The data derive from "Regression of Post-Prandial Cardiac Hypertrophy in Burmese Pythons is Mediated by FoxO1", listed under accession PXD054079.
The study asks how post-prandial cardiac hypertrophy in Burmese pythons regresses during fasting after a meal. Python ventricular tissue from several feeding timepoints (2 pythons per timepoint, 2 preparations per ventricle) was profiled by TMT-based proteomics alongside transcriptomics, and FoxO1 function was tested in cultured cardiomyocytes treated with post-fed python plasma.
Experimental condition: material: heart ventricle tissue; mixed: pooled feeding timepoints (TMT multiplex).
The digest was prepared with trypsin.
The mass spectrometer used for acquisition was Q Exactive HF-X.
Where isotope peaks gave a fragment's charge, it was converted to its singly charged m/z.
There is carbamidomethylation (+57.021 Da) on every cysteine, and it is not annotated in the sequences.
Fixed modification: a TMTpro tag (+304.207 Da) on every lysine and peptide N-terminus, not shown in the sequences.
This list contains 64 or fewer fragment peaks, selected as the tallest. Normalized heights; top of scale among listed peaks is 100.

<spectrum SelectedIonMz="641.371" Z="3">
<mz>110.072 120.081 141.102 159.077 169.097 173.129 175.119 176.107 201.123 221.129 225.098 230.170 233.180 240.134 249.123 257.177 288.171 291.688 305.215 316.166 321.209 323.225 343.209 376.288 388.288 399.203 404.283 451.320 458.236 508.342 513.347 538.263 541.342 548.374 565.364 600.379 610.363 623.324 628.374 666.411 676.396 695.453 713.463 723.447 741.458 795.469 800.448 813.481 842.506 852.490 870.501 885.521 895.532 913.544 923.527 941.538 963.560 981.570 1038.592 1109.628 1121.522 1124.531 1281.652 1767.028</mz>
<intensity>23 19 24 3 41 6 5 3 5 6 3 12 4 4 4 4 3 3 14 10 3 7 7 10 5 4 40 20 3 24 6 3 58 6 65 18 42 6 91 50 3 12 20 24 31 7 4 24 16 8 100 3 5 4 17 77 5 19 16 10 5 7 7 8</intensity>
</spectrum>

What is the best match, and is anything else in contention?
VHSLEAPAFTGGK
P(correct): 0.99

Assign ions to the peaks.
110.072 = imm(H), 120.081 = imm(F), 141.102 = internal AP-CO, 159.077 = internal TG, 169.097 = internal AP, 173.129 = internal SL-CO, 201.123 = internal SL, 221.129 = internal FT-CO, 225.098 = internal HS, 240.134 = internal APA, 249.123 = internal FT, 305.215 = intact tag, 316.166 = internal PAF, 376.288 = a1, 404.283 = b1, 451.320 = y1, 508.342 = y2, 513.347 = a2, 541.342 = b2, 565.364 = y3, 600.379 = a3, 610.363 = b3-H2O, 628.374 = b3, 666.411 = y4, 713.463 = a4, 723.447 = b4-H2O, 741.458 = b4, 795.469 = y5-H2O, 813.481 = y5, 842.506 = a5, 852.490 = b5-H2O, 870.501 = b5, 913.544 = a6, 923.527 = b6-H2O, 941.538 = b6, 963.560 = y7-H2O, 981.570 = y7, 1038.592 = b7, 1109.628 = b8